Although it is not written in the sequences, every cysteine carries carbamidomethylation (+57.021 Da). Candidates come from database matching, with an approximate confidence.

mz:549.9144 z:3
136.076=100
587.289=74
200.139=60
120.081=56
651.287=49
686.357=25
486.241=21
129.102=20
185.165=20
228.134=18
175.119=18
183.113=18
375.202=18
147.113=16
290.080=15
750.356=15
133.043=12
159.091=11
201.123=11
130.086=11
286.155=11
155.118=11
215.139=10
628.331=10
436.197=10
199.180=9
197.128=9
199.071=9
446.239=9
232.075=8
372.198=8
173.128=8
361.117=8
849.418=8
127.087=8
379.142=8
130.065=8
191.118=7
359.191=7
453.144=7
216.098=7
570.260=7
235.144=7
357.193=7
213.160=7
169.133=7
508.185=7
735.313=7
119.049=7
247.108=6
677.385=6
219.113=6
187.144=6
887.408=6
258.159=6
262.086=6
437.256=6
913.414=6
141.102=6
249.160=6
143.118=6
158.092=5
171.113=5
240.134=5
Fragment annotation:
y1 +R	175.119
y3 +NM(ox)	436.197
y5 +TN	651.287
y6 +V	750.356
y7 +Y	913.414
b2 +NL	228.134
b3 +F	375.202
b4 +A	446.239
b6 +CE	735.313
y1-17	158.092
y3-64	372.198
y4-64	486.241
y5-64	587.289
y6-64	686.357
y7-64	849.418
b3-18	357.193
a2	200.139
internal VT-28	173.128
internal VT-18	183.113
internal FA-28	191.118
internal VT	201.123
internal TN	216.098
internal FA	219.113
internal AC	232.075
internal NM(ox)	262.086
internal CE	290.080
internal ACE	361.117
internal FAC	379.142
internal CEY	453.144
internal FACE	508.185
immonium F	120.081
immonium C(cam)	133.043
immonium Y	136.076
Leading candidate: NLFACEYVTNNM(ox)R - 99%
Mods: oxidation on M12
Monoisotopic mass: 1646.7181 Da
Precursor mass error: +2.0 ppm
Precursor neutral mass: 1646.721 Da
Order taken from the database: N1-L2, C5-E6, T9-N10, N11-M12

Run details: Proteolysis was carried out with trypsin. Instrument and fragmentation method: Q Exactive, HCD.